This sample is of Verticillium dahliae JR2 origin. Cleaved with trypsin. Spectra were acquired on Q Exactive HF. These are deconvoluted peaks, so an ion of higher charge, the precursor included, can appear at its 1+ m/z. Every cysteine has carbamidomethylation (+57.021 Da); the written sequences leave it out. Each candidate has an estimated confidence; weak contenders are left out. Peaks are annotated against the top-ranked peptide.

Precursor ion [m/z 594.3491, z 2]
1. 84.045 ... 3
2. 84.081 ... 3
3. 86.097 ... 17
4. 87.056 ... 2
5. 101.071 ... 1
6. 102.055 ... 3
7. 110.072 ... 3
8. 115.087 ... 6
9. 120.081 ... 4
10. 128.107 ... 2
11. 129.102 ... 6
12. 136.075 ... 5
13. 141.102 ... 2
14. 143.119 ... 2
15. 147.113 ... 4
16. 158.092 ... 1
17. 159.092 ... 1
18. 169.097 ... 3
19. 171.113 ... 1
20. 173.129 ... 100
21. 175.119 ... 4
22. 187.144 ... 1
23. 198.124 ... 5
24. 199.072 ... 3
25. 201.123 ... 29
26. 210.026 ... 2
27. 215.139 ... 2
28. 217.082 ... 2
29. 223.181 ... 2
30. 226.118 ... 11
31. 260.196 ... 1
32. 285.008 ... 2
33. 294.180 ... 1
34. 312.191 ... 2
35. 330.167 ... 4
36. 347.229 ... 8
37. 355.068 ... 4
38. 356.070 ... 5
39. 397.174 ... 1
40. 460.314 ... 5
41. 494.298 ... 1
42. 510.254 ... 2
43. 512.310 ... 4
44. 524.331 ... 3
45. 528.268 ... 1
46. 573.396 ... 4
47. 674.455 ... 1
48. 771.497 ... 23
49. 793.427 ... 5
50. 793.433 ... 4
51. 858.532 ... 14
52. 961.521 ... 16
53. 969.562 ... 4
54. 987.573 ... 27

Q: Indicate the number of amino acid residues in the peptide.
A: Length: 11 residues.

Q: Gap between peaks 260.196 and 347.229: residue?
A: The interval measures 87.033 and matches serine (S), residue mass 87.032.

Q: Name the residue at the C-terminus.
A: K = lysine.

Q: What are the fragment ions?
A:
ion	m/z
y1+ +K	147.113
y2+ +L	260.196
y3+ +S	347.229
y4+ +L	460.314
y5+ +L	573.396
y7+ +PT	771.497
y8+ +S	858.532
y9+ +E	987.573
b2+ +SI	201.123
b3+ +E	330.167
y1-H2O+	129.102
y9-H2O+	969.562
a2+	173.129
internal-TL-CO	187.144
internal-ES-H2O	199.072
internal-TL	215.139
internal-ES	217.082
internal-PTL-H2O	294.180
internal-PTL	312.191
internal-PTLLS	512.310
Imm-E-H2O	84.045
Imm-K-NH3	84.081
Imm-L/I	86.097
Imm-E	102.055

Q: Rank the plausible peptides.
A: SIESPTLLSLK [secure]